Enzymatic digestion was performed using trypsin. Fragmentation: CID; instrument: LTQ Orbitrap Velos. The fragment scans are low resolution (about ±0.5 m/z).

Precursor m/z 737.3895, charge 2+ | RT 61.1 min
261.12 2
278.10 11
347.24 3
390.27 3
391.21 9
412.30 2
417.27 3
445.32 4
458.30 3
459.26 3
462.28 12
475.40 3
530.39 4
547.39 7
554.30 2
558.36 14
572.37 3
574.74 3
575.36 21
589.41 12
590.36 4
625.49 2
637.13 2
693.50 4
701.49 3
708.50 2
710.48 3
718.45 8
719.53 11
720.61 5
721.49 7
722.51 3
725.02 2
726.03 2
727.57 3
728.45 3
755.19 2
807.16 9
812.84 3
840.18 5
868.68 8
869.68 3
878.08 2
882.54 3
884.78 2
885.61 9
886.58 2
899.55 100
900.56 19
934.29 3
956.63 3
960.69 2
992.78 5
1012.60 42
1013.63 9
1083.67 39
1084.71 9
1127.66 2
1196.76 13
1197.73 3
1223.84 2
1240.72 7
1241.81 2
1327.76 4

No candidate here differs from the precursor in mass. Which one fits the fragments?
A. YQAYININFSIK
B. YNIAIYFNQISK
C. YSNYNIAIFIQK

YNIAIYFNQISK, choice B. Matched b and y ions stand at 4 for A, 15 for B and 5 for C.

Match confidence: almost certain
Ions assigned: 261.12: b2-NH3, 278.10: b2, 347.24: y3, 391.21: b3, 445.32: b4-NH3, 458.30: y4-NH3, 462.28: b4, 475.40: y4, 547.39: a5, 558.36: b5-NH3, 572.37: y5-NH3, 575.36: b5, 589.41: y5, 590.36: y5 iso1, 710.48: a6, 718.45: y6-H2O, 719.53: y6-NH3, 720.61: y6-NH3 iso1, 721.49: b6-NH3, 722.51: b6-NH3 iso1, 728.45: parent-H2O++, 882.54: y7-NH3, 885.61: b7, 886.58: b7 iso1, 899.55: y7, 900.56: y7 iso1, 1012.60: y8, 1013.63: y8 iso1, 1083.67: y9, 1084.71: y9 iso1, 1127.66: b9, 1196.76: y10, 1197.73: y10 iso1, 1240.72: b10, 1241.81: b10 iso1, 1327.76: b11